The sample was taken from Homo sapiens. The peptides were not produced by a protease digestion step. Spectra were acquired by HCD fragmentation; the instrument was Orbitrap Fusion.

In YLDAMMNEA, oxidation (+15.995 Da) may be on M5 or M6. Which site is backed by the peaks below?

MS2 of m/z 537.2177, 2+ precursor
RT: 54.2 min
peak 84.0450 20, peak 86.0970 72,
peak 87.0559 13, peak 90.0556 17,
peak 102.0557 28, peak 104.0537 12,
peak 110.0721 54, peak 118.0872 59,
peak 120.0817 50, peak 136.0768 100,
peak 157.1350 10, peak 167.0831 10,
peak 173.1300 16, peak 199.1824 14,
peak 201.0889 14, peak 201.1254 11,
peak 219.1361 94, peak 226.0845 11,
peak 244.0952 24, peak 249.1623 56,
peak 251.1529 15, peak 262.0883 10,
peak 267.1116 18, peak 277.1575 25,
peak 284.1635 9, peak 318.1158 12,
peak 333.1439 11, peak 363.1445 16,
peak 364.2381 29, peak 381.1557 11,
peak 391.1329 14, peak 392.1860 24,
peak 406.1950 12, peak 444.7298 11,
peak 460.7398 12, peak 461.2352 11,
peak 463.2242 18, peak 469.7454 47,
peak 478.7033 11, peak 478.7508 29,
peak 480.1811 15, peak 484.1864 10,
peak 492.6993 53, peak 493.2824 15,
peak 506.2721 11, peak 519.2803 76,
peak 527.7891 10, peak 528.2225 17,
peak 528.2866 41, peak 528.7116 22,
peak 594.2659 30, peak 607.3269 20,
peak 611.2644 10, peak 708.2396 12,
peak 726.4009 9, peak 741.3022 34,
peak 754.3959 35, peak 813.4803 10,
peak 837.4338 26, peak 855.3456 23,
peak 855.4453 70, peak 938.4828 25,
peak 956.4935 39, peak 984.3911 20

Judged by y4 at 480.1811 and b5 at 594.2659, the fit is to M6 and not to M5. It is on M6, making the peptide YLDAMM[+15.9949]NEA.

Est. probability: 0.98
Peaks accounted for: 84.0450 immonium E-H2O, 86.0970 immonium L/I, 87.0559 immonium N, 90.0556 y1, 102.0557 immonium E, 104.0537 immonium M, 136.0768 immonium Y, 201.0889 y2-H2O, 249.1623 a2, 277.1575 b2, 318.1158 int. DAM, 333.1439 y3, 391.1329 int. M[+15.9949]NE, 392.1860 b3, 463.2242 b4, 480.1811 y4, 528.2225 precursor-H2O^2, 528.7116 precursor-NH3^2, 594.2659 b5, 741.3022 b6, 855.3456 b7, 984.3911 b8